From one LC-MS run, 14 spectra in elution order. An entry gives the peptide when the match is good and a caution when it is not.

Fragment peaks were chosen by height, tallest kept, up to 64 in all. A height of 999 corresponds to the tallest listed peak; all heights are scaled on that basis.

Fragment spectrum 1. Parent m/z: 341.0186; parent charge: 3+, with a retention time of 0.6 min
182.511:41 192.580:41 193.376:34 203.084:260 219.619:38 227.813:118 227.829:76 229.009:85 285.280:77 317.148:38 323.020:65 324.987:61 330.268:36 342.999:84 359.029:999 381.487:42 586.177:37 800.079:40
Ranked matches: unknown

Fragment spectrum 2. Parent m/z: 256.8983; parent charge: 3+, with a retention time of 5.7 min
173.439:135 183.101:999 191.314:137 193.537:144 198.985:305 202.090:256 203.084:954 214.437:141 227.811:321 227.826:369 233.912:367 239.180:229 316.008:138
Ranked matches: unassigned

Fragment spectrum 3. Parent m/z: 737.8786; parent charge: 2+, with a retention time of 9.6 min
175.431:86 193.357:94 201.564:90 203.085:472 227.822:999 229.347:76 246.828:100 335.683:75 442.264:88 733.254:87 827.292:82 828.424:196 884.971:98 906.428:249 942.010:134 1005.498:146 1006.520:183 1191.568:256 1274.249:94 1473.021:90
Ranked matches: {"AVLGEVSNSESNLR": "weak, 60%", "another sequence or form": "weak, 40%"}
Identified fragments:
  906.428 y8
  1005.498 y9 +V
  1191.568 y11 +GE

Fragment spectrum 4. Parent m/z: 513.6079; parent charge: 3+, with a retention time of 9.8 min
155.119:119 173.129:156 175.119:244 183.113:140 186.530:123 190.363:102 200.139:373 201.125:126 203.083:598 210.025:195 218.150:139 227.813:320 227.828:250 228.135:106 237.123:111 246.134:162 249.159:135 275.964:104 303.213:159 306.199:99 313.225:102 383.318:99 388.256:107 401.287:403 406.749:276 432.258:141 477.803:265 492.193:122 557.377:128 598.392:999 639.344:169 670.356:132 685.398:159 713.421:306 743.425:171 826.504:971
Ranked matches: unknown

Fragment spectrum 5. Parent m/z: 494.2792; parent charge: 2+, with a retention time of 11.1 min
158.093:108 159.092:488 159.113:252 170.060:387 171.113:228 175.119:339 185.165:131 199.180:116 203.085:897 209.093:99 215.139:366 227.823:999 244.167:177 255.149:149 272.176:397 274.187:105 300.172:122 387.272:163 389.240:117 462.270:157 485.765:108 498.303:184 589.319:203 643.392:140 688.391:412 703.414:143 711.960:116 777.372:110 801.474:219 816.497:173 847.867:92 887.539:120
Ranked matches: {"WLVAELEK": "weak, 40%", "WLVAEIEK": "weak, 40%", "another sequence or form": "very weak, 20%"}
Identified fragments, taking the likeliest candidate:
  389.240 y3 +LEK
  589.319 y5 +AE
  688.391 y6 +V
  801.474 y7 +L
  300.172 b2 +WL
  272.176 a2
  485.765 p-NH3++
  159.092 immonium W

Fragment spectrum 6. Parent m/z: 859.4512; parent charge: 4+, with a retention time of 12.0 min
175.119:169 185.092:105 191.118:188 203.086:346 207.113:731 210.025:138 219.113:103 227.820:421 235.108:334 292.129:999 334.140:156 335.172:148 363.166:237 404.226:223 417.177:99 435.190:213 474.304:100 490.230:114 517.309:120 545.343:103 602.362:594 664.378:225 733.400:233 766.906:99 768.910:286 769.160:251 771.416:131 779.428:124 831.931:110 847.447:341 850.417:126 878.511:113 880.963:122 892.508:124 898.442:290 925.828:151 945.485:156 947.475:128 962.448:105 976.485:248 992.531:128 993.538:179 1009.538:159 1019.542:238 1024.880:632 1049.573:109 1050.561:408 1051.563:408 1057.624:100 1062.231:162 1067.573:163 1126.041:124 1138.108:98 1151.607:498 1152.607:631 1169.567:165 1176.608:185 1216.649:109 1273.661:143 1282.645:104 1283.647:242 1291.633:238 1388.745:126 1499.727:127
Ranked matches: not identified

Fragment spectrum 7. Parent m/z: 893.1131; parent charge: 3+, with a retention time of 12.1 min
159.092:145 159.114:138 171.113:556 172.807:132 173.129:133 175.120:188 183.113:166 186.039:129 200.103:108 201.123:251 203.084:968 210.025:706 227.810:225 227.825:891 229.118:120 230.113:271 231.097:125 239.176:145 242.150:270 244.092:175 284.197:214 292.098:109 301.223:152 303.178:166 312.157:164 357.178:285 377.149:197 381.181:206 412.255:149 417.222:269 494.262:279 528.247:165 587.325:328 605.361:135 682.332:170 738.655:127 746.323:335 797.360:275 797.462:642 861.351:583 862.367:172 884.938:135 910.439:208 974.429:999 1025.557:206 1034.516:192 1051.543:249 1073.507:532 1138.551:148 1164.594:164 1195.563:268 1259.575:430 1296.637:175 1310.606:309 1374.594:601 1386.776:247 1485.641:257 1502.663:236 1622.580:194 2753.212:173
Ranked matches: {"SKLLYGYIDSSDFYNNPIAVQNR": "strong, 85%", "another sequence or form": "very weak, 15%"}
Precursor mass error: -0.3 ppm | Residues the ladder does not order: S1-Y5, G6-Y14, P17-I18, A19-V20, Q21-N22
Identified fragments:
  175.120 y1 +R
  417.222 y3 +QN
  587.325 y5 +AV
  797.462 y7 +PI
  1025.557 y9 +NN
  605.361 b5
  301.223 a3

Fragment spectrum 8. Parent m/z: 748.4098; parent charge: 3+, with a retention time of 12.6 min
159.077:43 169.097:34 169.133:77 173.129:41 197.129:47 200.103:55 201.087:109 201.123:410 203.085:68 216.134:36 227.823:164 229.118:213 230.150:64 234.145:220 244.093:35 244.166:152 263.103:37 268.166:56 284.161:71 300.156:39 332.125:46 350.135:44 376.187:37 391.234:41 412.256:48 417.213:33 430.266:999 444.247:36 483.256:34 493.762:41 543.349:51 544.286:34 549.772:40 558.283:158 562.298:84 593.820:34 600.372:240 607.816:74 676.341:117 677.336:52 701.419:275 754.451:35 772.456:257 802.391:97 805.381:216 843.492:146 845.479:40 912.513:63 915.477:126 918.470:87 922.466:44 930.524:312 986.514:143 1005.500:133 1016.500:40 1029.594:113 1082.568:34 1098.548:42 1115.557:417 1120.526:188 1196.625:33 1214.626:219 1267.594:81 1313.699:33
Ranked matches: {"TKVTENEIAEVVSAATGIPVSK": "very strong, 99%"}
Precursor mass error: +0.9 ppm | Residues the ladder does not order: T1-K2, V3-T4, E5-E7, I18-V20, S21-K22
Identified fragments:
  234.145 y2 +SK
  543.349 y5 +IPV
  600.372 y6 +G
  701.419 y7 +T
  772.456 y8 +A
  843.492 y9 +A
  930.524 y10 +S
  1029.594 y11 +V
  230.150 b2 +TK
  430.266 b4 +VT
  802.391 b7 +ENE
  915.477 b8 +I
  986.514 b9 +A
  493.762 b9++
  1115.557 b10 +E
  558.283 b10++
  1214.626 b11 +V
  607.816 b11++
  1313.699 b12 +V
  216.134 y2-H2O
  754.451 y8-H2O
  912.513 y10-H2O
  412.256 b4-H2O
  549.772 b10-NH3++
  1196.625 b11-H2O
  159.077 int SA
  169.133 int PV-CO
  173.129 int VT-CO
  197.129 int PV
  201.087 int AE
  201.123 int VT
  244.093 int EN
  268.166 int GIP
  284.161 int PVS
  300.156 int AEV
Likely also present: DLFDSIENGNFPK (2+), giving b2 229.118, y2 244.166, b3 376.187, y3 391.234, y5 562.298, y6 676.341, y7 805.381, y8 918.470, y9 1005.500, y10 1120.526, y11 1267.594

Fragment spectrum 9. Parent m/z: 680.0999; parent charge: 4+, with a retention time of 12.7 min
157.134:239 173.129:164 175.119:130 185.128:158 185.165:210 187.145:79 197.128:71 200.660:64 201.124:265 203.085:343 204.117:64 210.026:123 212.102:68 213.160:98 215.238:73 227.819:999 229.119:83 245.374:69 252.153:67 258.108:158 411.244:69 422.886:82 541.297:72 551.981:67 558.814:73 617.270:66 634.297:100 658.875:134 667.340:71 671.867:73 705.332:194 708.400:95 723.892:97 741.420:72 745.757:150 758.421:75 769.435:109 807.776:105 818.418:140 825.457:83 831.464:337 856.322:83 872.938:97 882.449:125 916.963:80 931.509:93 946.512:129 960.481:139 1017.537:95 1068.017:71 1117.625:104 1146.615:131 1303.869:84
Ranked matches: {"AIEQVGSISANSDETVGKLIAQAMER": "strong, 90%"}
Precursor mass error: +0.1 ppm | Residues the ladder does not order: A1-I2, E3-V5, G6-I8, A10-E14, T15-V16, G17-K18, Q22-E25
Identified fragments:
  175.119 y1 +R
  634.297 y5
  705.332 y6 +A
  818.418 y7 +I
  931.509 y8 +L
  558.814 y10++ +GK
  658.875 y12++ +TV
  916.963 y17++
  960.481 y18++ +S
  185.128 b2 +AI
  541.297 b5 +EQV
  617.270 y5-NH3
  872.938 y16-NH3++
  667.340 b7-H2O
  157.134 a2

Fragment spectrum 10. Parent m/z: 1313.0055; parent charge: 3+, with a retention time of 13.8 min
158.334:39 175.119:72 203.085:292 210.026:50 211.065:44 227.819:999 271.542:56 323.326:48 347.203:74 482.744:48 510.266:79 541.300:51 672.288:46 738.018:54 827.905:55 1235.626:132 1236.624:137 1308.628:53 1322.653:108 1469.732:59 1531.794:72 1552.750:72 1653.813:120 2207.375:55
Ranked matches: {"VAIQEISTGITNILTPTSLDESPSFSPNGQMVVYATR": "weak, 60%", "another sequence or form": "weak, 40%"}
Identified fragments:
  175.119 y1 +R
  347.203 y3 +AT
  510.266 y4 +Y
  1235.626 y11
  1322.653 y12 +S
  1469.732 y13 +F
  1653.813 y15 +PS
  541.300 b5
  1236.624 y11 isotope

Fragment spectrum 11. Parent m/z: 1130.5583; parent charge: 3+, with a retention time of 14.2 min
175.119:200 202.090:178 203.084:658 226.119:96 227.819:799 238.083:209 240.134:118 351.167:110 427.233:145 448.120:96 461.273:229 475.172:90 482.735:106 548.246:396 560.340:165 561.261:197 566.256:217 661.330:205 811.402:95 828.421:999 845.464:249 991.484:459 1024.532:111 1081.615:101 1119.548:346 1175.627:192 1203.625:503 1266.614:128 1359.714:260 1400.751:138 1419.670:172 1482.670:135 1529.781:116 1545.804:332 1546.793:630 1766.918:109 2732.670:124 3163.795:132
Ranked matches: {"LLDMAERFNLPVFTFIDTM(ox)GAYPGIGAEER": "strong, 90%"}
Precursor mass error: +1.7 ppm | Residues the ladder does not order: L1-L10, P11-F13, T14-I16, D17-M19, G20-A21, P23-I25, G26-E29
Identified fragments:
  175.119 y1 +R
  561.261 y5
  828.421 y8 +PGI
  991.484 y9 +Y
  1119.548 y11 +GA
  1482.670 y14 +DTM(ox)
  1203.625 b10
  1546.793 b13 +PVF
  811.402 b7-H2O
  1529.781 b13-NH3
  1175.627 a10

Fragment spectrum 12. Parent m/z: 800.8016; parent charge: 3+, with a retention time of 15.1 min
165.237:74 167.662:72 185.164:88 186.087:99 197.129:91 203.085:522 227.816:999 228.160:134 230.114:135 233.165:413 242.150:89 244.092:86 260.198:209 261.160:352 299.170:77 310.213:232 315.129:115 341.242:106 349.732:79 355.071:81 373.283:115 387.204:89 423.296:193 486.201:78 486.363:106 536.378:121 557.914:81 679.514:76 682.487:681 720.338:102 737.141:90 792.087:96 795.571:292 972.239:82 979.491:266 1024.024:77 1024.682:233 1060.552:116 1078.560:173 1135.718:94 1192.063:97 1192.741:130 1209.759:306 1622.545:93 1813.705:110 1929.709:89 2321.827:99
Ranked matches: {"FLLGSFAQDVLGQTQLPVLIIK": "strong, 90%"}
Precursor mass error: +0.1 ppm | Residues the ladder does not order: F1-L2, L3-D9, G12-Q13, T14-Q15, P17-V18, I21-K22
Identified fragments:
  260.198 y2 +IK
  373.283 y3 +I
  486.363 y4 +L
  682.487 y6 +PV
  795.571 y7 +L
  1024.682 y9 +TQ
  1209.759 y11 +GQ
  261.160 b2 +FL
  979.491 b9
  1078.560 b10 +V
  1135.718 y10-NH3
  1192.741 y11-NH3
  1060.552 b10-H2O
  233.165 a2
  186.087 int GQ
  197.129 int PV
  230.114 int QT
  242.150 int QL
  244.092 int QD
  299.170 int LGQ
  310.213 int LPV
  315.129 int AQD
  423.296 int LPVL
  536.378 int PVLII

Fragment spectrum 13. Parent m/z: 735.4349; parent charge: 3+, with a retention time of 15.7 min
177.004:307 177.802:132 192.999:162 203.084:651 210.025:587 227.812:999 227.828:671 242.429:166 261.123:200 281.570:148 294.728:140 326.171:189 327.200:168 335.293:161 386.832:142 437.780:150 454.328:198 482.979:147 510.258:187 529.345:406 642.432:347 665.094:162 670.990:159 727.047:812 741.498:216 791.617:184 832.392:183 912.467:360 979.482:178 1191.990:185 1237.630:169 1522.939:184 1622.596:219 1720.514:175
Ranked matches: {"LPIVDASTDPLDLLVLGLALR": "strong, 90%"}
Precursor mass error: +0.0 ppm | Residues the ladder does not order: L1-D9, P10-D12, G17-R21
Identified fragments:
  529.345 y5
  642.432 y6 +L
  741.498 y7 +V
  912.467 b9
  1237.630 b12 +PLD

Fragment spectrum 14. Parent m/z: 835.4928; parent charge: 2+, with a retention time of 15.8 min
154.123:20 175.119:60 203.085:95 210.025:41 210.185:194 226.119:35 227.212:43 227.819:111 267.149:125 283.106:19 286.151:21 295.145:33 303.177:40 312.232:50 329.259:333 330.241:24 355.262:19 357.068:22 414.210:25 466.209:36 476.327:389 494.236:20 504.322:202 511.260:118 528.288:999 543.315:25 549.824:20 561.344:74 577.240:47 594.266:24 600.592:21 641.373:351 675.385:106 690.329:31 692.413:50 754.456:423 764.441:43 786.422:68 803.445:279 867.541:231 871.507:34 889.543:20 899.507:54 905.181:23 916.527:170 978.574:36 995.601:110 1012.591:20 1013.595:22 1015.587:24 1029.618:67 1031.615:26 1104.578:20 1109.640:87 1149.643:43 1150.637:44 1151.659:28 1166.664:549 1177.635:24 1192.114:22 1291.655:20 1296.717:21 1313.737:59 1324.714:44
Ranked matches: {"MLENGKIILNIKQR": "weak, 45%", "another sequence or form": "weak, 55%"}
Identified fragments:
  175.119 y1 +R
  303.177 y2 +Q
  786.422 b7
  899.507 b8 +I
  1012.591 b9 +L
  286.151 y2-NH3
  641.373 y5-NH3
  754.456 y6-NH3
  867.541 y7-NH3
  871.507 a8
  1013.595 b9 isotope

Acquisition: Cleavage enzyme: trypsin. Spectrometer: Orbitrap Exploris 240.